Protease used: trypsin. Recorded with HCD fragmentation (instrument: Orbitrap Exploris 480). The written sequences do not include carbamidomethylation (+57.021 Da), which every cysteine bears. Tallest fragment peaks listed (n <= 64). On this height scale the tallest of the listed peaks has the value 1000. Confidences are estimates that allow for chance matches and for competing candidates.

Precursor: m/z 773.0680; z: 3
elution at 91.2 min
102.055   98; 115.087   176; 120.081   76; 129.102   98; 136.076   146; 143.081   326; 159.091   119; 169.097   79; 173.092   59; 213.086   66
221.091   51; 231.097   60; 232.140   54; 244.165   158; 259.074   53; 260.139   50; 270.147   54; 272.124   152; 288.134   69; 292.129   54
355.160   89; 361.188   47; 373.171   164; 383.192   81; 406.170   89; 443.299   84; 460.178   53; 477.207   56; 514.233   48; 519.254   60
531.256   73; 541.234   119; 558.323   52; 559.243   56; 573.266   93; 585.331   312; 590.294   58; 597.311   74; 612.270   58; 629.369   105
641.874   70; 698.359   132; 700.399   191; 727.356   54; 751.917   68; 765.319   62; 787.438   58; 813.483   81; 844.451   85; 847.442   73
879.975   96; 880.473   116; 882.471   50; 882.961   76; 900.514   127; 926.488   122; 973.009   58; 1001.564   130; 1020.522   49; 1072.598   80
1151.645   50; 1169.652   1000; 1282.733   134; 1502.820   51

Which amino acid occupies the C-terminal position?
K = lysine.

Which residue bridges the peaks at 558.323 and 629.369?
For a gap of 71.046, the match is alanine (A), with residue mass 71.037.

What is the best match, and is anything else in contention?
AAETWANAGYLPATSLAADAKPK, very high

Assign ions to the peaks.
102.055 imm. E | 115.087 a2 | 129.102 y1-H2O | 136.076 imm. Y | 143.081 b2 | 159.091 imm. W | 169.097 PA internal | 173.092 AT internal | 213.086 ET-H2O internal | 221.091 GY internal | 231.097 ET internal | 244.165 y2 | 260.139 TW-CO internal | 270.147 PAT internal | 272.124 b3 | 288.134 TW internal | 292.129 AGY internal | 355.160 b4-H2O | 373.171 b4 | 406.170 NAGY internal | 443.299 y4 | 531.256 a5 | 541.234 b5-H2O | 558.323 y5 | 559.243 b5 | 585.331 y12²⁺ | 612.270 b6-H2O | 629.369 y6 | 641.874 y13²⁺ | 700.399 y7 | 751.917 y15²⁺ | 787.438 y16²⁺ | 813.483 y8 | 844.451 y17²⁺ | 879.975 y18²⁺ | 880.473 y18²⁺ iso1 | 900.514 y9 | 973.009 y19²⁺ | 1001.564 y10 | 1072.598 y11 | 1151.645 y12-H2O | 1169.652 y12 | 1282.733 y13 | 1502.820 y15

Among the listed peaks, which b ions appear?
b2, b3, b4 and b5.

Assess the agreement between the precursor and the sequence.
m/z (calc) = 773.0656; error = +3.1 ppm.